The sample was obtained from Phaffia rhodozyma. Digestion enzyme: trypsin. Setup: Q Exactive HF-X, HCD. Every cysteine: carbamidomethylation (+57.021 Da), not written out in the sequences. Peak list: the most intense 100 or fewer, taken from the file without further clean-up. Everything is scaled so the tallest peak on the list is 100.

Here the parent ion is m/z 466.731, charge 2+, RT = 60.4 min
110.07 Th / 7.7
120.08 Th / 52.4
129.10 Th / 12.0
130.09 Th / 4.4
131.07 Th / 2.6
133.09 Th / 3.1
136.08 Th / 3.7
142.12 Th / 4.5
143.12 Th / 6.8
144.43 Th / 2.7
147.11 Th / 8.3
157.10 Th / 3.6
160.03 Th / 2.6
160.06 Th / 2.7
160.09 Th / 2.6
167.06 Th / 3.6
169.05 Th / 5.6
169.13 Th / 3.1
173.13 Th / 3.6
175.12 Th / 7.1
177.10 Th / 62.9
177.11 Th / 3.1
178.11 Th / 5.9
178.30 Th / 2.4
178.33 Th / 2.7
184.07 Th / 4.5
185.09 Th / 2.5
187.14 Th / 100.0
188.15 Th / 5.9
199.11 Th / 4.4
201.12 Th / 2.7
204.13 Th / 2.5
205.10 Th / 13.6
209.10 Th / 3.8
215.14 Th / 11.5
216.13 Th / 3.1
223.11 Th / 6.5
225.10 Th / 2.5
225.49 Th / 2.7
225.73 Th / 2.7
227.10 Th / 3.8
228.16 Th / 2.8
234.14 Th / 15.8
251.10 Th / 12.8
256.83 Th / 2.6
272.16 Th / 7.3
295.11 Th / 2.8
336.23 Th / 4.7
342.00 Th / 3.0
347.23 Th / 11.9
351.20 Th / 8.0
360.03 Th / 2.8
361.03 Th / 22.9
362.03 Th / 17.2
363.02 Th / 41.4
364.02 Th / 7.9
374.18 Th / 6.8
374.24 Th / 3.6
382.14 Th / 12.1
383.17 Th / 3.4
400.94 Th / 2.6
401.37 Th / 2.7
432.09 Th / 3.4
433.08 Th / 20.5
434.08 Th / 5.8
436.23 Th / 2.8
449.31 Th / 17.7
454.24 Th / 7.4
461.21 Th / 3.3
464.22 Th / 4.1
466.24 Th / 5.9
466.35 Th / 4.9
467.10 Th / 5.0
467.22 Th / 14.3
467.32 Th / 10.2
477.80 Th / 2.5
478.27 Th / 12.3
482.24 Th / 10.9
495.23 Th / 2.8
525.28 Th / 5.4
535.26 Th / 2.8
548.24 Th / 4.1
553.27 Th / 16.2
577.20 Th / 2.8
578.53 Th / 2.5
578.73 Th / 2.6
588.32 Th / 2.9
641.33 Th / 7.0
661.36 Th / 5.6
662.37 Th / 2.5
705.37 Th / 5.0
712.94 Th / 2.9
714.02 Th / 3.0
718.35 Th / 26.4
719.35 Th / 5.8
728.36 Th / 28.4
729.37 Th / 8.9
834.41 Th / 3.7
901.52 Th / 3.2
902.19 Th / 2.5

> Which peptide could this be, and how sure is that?
GFSYMLSK
ID confidence: 0.99

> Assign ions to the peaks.
120.08: imm F, 129.10: y1-H2O+, 130.09: y1-NH3+, 136.08: imm Y, 147.11: y1+, 177.10: a2+, 178.11: a2+ isotope, 205.10: b2+, 216.13: y2-H2O+, 234.14: y2+, 347.23: y3+, 382.14: internal-SYM, 478.27: y4+, 495.23: internal-SYML, 641.33: y5+, 728.36: y6+, 729.37: y6+ isotope

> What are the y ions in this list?
y1, y2, y3, y4, y5 and y6.